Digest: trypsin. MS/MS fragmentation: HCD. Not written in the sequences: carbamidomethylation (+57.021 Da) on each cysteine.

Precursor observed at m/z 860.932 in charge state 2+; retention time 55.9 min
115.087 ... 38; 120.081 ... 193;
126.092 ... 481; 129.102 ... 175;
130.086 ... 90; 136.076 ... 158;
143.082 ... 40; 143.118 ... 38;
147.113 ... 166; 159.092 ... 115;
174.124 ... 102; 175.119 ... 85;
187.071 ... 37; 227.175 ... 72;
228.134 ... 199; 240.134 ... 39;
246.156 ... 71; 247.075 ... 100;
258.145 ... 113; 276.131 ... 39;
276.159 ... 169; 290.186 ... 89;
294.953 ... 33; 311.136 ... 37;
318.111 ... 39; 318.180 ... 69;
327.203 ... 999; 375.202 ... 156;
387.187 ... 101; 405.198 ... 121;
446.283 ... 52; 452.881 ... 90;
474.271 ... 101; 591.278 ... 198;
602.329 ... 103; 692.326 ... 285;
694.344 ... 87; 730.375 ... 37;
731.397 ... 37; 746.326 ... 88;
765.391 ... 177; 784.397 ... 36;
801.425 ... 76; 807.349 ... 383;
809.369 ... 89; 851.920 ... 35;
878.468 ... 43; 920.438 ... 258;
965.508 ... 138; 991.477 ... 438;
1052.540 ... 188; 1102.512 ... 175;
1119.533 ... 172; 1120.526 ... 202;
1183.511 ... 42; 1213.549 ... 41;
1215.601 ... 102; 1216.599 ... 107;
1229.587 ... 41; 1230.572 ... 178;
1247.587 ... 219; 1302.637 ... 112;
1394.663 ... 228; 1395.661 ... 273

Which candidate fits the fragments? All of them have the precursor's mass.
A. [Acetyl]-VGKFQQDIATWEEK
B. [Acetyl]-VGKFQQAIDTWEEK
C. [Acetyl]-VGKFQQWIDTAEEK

Chosen: B ([Acetyl]-VGKFQQAIDTWEEK).

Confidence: confident, 98%
Fragment assignments:
147.113,y1+
276.159,y2+
405.198,y3+
591.278,y4+
692.326,y5+
807.349,y6+
920.438,y7+
991.477,y8+
1119.533,y9+
1247.587,y10+
1394.663,y11+
327.203,b3+
474.271,b4+
602.329,b5+
801.425,b7+
129.102,y1-H2O+
130.086,y1-NH3+
258.145,y2-H2O+
387.187,y3-H2O+
1102.512,y9-NH3+
1229.587,y10-H2O+
1230.572,y10-NH3+
784.397,b7-NH3+
851.920,parent-H2O++
120.081,imm. F
159.092,imm. W
1395.661,y11+ isotope